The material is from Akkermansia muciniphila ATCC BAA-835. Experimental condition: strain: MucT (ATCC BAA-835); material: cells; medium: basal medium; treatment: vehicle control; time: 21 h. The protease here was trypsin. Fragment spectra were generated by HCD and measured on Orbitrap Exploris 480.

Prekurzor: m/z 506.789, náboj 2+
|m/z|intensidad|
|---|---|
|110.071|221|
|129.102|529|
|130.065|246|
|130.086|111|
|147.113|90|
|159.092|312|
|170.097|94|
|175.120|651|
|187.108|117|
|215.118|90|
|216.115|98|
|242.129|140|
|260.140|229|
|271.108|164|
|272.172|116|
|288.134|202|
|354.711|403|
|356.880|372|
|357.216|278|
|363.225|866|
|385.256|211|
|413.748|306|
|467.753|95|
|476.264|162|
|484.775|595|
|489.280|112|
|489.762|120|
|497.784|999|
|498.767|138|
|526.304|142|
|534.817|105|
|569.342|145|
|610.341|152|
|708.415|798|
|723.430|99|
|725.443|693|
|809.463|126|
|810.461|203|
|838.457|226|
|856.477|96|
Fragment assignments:
- W immonium, 159.092
- y1, 175.120
- a2, 260.140
- b2, 288.134
- y6-NH3++, 354.711
- y6++, 363.225
- y3, 385.256
- y7++, 413.748
- prec-H2O++, 497.784
- y6-NH3, 708.415
- y6, 725.443
- y7-NH3, 809.463
- a7, 810.461
- b7, 838.457
ID: WTPSRPLR (confident)
Molecular formula: C46H73N15O11; Calculated mass: 1011.5614 Da; Matched intensity: 57%; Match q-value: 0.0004; Protein: Polysaccharide deacetylase (Amuc_1616, B2ULZ2); Residues: 440-447; Residues the ladder does not order: P3-R5, P6-L7